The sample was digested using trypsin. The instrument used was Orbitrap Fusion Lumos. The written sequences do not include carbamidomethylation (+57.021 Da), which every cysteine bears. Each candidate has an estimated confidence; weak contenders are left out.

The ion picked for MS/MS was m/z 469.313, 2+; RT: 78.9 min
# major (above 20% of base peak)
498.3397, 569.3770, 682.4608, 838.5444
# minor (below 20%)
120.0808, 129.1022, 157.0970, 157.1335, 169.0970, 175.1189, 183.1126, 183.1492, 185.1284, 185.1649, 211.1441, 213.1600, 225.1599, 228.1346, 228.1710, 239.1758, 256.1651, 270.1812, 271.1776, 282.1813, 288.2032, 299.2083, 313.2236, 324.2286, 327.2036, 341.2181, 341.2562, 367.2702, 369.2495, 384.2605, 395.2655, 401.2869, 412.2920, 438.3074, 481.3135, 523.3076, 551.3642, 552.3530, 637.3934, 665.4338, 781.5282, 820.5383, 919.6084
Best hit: VGVLAPLIR
Confidence: 0.99
Modifications: none
Calculated mass: 936.6120 Da
Backbone bonds with an ion: 8 of 8
Source protein: Amine oxidase domain-containing protein (g.28406, A0A1B6GBZ3)
Residues: 280-288
Measured neutral mass: 936.611 Da
Termini: one end was not made by the enzyme
Order not fixed by the main ion series: none
Labelled peaks: 682.4608 is y6 | 498.3397 is y4 | 569.3770 is y5 | 838.5444 is y8 | 256.1651 is b3 | 481.3135 is y4-NH3 | 781.5282 is y7 | 157.0970 is b2 | 211.1441 is int PL | 175.1189 is y1 | 270.1812 is int GVL | 185.1649 is int VL-CO | 282.1813 is int LAP | 213.1600 is int VL | 341.2181 is int GVLA | 129.1022 is a2 | 552.3530 is y5-NH3 | 271.1776 is y2-NH3 | 324.2286 is int PLI | 395.2655 is int LAPL | 341.2562 is a4 | 183.1492 is int PL-CO | 185.1284 is int LA | 288.2032 is y2 | 228.1710 is a3 | 401.2869 is y3 | 157.1335 is int LA-CO | 665.4338 is y6-NH3 | 384.2605 is y3-NH3 | 369.2495 is b4 | 169.0970 is int AP